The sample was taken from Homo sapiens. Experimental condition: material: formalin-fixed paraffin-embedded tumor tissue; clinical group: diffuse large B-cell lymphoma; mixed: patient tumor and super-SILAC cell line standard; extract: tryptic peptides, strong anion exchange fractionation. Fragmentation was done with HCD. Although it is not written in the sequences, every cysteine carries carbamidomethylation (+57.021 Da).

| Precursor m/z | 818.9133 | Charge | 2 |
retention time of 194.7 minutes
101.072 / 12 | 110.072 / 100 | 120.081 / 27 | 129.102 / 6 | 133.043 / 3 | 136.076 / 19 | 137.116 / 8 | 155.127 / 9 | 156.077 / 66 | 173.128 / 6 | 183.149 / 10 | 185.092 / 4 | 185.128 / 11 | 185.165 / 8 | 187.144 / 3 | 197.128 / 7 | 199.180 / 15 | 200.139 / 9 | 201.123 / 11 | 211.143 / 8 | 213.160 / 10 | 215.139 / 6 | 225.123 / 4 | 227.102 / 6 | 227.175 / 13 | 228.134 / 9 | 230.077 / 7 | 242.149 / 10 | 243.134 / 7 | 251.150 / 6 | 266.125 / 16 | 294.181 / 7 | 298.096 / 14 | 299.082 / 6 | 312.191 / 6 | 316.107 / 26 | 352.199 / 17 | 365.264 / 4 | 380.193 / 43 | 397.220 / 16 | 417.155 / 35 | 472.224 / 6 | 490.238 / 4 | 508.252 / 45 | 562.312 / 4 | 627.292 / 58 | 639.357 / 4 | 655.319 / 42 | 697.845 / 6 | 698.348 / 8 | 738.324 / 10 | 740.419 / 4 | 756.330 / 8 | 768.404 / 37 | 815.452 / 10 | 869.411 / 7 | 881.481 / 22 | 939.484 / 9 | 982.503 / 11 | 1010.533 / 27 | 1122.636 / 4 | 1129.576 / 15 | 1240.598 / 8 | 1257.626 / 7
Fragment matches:
y1 +H	156.077
y2 +C	316.107
y3 +T	417.155
y5 +PI	627.292
y6 +E	756.330
y7 +L	869.411
y8 +L	982.503
y9 +F	1129.576
y10 +Q	1257.626
y11(2+) +H	697.845
b2 +[+42.0106]-SL	243.134
b3 +H	380.193
b4 +Q	508.252
b5 +F	655.319
b6 +L	768.404
b7 +L	881.481
b8 +E	1010.533
y2-H2O	298.096
y6-H2O	738.324
y10-NH3	1240.598
b2-H2O	225.123
b4-H2O	490.238
a2	215.139
a3	352.199
int. PI-CO	183.149
int. LL-CO	199.180
int. PI	211.143
int. EP	227.102
int. LL	227.175
int. LH	251.150
int. HQ	266.125
int. PIT-H2O	294.181
int. PIT	312.191
int. PITC	472.224
imm(Q)	101.072
imm(H)	110.072
imm(F)	120.081
imm(C(cam))	133.043
y11(2+) iso1	698.348
Plausible peptides:
  [+42.0106]-SLHQFLLEPITCH	near certain, 99%
Intensity explained: 80% | Bonds covered: 10 of 12